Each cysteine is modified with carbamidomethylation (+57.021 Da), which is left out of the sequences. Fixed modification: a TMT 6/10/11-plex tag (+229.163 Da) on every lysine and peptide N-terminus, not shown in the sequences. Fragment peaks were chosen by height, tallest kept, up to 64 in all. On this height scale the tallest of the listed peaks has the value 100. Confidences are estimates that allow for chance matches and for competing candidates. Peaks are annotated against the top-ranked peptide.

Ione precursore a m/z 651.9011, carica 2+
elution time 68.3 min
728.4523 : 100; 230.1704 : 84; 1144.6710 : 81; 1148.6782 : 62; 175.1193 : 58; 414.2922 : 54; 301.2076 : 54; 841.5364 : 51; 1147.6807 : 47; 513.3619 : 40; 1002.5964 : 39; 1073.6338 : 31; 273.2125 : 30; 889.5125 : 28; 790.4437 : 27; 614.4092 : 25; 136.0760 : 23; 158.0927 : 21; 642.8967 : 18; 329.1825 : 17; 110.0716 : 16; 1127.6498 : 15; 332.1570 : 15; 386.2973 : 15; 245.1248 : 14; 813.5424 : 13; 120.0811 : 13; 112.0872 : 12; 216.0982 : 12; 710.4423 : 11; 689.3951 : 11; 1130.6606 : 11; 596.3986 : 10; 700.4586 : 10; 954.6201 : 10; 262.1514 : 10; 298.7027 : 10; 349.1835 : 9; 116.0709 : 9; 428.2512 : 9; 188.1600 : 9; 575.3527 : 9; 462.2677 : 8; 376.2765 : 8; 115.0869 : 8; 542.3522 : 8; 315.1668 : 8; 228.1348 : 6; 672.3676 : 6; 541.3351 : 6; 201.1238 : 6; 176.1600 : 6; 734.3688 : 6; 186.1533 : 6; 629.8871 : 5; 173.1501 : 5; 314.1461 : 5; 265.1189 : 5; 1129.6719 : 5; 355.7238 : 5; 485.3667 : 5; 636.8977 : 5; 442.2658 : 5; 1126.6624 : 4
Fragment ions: 175.1193 is y1 | 262.1514 is y2 | 349.1835 is y3 | 462.2677 is y4 | 575.3527 is y5 | 689.3951 is y6 | 790.4437 is y7 | 889.5125 is y8 | 1002.5964 is y9 | 301.2076 is b1 | 414.2922 is b2 | 513.3619 is b3 | 614.4092 is b4 | 728.4523 is b5 | 841.5364 is b6 | 954.6201 is b7 | 158.0927 is y1-17 | 245.1248 is y2-17 | 332.1570 is y3-17 | 672.3676 is y6-17 | 596.3986 is b4-18 | 710.4423 is b5-18 | 273.2125 is a1 | 386.2973 is a2 | 485.3667 is a3 | 700.4586 is a5 | 813.5424 is a6 | 642.8967 is p-18^2 | 201.1238 is internal-VT | 216.0982 is internal-TN | 228.1348 is internal-NL | 315.1668 is internal-VTN | 329.1825 is internal-TNL | 428.2512 is internal-LVTN | 442.2658 is internal-TNLI | 112.0872 is R-17 immonium | 230.1704 is tag ion
Candidate: ALVTNLISSR
Assignment confidence: 99%
Formula: C54[13C]4H104N15[15N]O17
Calculated monoisotopic mass: 1301.7870 Da
Share of listed intensity explained: 68%
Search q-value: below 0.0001
From protein: DEAD box protein 21E2 (Dbp21E2, Q9VPT3)
Protein's organism: Drosophila melanogaster
Observed mass: 1301.788 Da

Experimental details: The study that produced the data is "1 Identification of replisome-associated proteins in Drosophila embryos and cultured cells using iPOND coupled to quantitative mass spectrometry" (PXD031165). Material from Drosophila melanogaster was analysed. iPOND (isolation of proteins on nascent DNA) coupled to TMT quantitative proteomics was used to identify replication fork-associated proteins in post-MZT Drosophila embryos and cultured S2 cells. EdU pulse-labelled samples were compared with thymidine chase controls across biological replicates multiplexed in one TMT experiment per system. Conditions of this sample: extract: iPOND streptavidin pull-down of EdU-labelled nascent chromatin; multiplexed conditions: EdU pulse and thymidine chase replicates. For digestion, trypsin was used. Fragmentation used: HCD.